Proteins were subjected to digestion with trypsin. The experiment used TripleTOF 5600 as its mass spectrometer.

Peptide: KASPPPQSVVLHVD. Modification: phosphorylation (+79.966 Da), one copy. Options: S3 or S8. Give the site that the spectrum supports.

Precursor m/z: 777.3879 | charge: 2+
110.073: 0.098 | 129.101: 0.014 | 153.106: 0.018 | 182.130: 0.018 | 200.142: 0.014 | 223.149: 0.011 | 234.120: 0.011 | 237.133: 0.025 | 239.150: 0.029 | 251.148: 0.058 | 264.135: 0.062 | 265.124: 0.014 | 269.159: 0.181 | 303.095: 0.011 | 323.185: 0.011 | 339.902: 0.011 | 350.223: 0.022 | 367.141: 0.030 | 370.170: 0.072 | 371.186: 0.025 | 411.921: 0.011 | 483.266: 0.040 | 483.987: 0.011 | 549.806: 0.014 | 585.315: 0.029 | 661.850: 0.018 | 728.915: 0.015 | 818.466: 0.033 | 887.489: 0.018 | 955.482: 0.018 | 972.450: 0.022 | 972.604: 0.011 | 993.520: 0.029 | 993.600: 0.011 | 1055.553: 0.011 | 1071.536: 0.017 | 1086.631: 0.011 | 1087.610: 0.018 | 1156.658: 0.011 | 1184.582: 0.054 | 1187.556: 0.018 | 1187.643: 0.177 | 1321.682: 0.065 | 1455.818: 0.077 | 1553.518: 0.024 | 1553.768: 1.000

A modification at S3 accounts for b3 at 367.141, y9 at 993.520 and y11 at 1187.643, whereas one at S8 does not. Localized to S3: KAS(+79.97)PPPQSVVLHVD.

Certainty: confident, 99%
Fragment ions:
- b3-H3PO4, 269.16
- y11, 1187.64
- immonium H, 110.07
- y3, 370.17
- b12, 1321.68
- y4, 483.27
- b3, 367.14
- y11-H2O++, 585.32
- y9, 993.52
- int. VLH, 350.22
- b9, 972.45
- b2-H2O, 182.13
- b10, 1071.54
- b2, 200.14
- b11-H3PO4, 1086.63